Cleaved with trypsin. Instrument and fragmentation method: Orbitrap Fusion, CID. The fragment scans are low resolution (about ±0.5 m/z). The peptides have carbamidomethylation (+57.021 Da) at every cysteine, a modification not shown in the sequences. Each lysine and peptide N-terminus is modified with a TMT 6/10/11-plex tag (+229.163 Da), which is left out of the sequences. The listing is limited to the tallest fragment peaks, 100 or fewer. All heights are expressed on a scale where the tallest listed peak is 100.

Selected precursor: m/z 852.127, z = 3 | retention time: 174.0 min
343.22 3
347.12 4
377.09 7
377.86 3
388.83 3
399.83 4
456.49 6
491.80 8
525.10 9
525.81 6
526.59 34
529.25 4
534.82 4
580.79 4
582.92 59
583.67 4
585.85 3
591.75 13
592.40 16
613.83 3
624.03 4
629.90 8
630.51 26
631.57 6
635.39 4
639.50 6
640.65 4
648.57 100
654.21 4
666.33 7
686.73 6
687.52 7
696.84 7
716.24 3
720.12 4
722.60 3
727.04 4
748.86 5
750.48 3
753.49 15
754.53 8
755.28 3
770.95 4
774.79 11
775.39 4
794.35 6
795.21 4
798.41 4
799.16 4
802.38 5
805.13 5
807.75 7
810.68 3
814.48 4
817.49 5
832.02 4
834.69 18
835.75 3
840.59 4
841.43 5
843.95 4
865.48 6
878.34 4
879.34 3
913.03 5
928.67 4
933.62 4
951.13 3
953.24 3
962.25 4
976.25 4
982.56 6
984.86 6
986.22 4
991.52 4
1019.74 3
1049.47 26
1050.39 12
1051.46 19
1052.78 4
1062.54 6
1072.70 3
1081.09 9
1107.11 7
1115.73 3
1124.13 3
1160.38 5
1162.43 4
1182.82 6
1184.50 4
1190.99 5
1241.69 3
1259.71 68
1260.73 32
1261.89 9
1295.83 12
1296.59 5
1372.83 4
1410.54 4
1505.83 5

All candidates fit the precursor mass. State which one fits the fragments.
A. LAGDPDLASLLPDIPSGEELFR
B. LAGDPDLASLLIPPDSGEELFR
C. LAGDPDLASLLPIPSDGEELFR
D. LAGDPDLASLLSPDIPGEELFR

Best fit: C

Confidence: confident, 99%
Fragment annotation:
- b1, 343.22
- b10^2, 591.75
- y11^2, 630.51
- b11^2, 648.57
- y6, 750.48
- b13^2, 753.49
- b6, 798.41
- y7, 865.48
- b8, 982.56
- y9, 1049.47
- y9 M+1, 1050.39
- b19-18^2 or b9-18, 1051.46
- b10, 1182.82
- y11, 1259.71
- y11 M+1, 1260.73
- b11, 1295.83
- y12, 1372.83
- b13, 1505.83